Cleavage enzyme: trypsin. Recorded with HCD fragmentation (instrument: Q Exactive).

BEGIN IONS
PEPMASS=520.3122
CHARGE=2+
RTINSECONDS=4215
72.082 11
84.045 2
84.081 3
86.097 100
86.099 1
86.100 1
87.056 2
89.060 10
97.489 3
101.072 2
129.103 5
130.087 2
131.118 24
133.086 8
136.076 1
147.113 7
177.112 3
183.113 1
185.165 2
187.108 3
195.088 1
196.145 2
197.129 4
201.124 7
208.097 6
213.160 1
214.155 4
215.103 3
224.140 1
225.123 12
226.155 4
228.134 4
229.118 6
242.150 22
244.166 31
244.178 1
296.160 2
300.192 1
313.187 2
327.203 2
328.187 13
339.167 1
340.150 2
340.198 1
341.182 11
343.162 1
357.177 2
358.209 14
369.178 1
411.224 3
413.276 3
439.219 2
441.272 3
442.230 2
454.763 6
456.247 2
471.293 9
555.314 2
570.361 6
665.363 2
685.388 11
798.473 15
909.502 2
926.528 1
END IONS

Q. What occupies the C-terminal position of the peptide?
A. The residue is lysine (K).

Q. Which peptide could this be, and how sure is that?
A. IQLDVINPK - 99%

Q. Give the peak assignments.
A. 72.082 is immonium V | 84.045 is immonium Q-NH3 | 84.081 is immonium K-NH3 | 86.097 is immonium L/I | 87.056 is immonium N | 101.072 is immonium Q | 129.103 is y1-H2O | 130.087 is y1-NH3 | 147.113 is y1 | 185.165 is internal VI-CO | 187.108 is internal DV-CO | 201.124 is internal LD-CO | 213.160 is internal VI | 214.155 is a2 | 215.103 is internal DV | 224.140 is b2-H2O | 225.123 is b2-NH3 | 226.155 is y2-H2O | 228.134 is internal IN | 229.118 is internal LD | 242.150 is b2 | 244.166 is y2 | 327.203 is internal VIN | 328.187 is internal LDV | 340.198 is y3-H2O | 341.182 is y3-NH3 | 357.177 is internal QLD | 358.209 is y3 | 441.272 is internal LDVI | 442.230 is internal DVIN | 454.763 is y8-H2O(2+) | 456.247 is internal QLDV | 471.293 is y4 | 570.361 is y5 | 685.388 is y6 | 798.473 is y7 | 909.502 is y8-NH3 | 926.528 is y8

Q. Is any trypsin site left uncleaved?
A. No, none.